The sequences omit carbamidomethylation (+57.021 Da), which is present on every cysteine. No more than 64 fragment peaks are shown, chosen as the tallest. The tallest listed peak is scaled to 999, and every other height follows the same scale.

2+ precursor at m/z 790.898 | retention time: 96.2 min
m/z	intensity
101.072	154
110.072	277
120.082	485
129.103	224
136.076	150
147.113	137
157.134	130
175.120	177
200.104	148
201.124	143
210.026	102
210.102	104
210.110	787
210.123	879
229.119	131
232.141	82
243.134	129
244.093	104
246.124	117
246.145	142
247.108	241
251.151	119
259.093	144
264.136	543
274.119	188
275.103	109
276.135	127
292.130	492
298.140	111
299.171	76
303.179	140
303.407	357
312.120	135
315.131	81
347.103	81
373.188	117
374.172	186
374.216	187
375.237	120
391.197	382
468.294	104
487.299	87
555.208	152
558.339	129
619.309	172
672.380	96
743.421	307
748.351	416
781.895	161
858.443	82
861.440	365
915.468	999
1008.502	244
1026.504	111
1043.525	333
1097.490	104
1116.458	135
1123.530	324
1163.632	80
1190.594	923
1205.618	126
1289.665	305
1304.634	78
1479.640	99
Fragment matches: 915.47 (y10) | 1190.59 (y12) | 264.14 (a2) | 292.13 (b2) | 120.08 (Imm-F) | 391.20 (b3) | 1043.53 (y11) | 743.42 (y8) | 1289.67 (y13) | 274.12 (b2-H2O) | 374.22 (y4) | 374.17 (b3-NH3) | 175.12 (y1) | 781.90 (parent-H2O(2+)) | 101.07 (a1) | 136.08 (Imm-Y) | 200.10 (int(AAG)) | 303.18 (y3) | 558.34 (y6) | 276.14 (int(FQ)) | 373.19 (b3-H2O) | 1026.50 (y11-NH3) | 275.10 (b2-NH3) | 244.09 (int(GDA)) | 672.38 (y7) | 487.30 (y5) | 232.14 (y2) | 858.44 (y9) | 299.17 (int(NAL))
Candidate: QYVFQGDANALAAGR [almost certain]
Mods: none
Monoisotopic mass: 1579.7743 Da
Explained intensity: 51%
Backbone bonds with an ion: 13 of 14
Order not shown by the fragments: Q1-Y2

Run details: This one is from Drosophila melanogaster. Proteolytic enzyme: trypsin. Ions fragmented via HCD.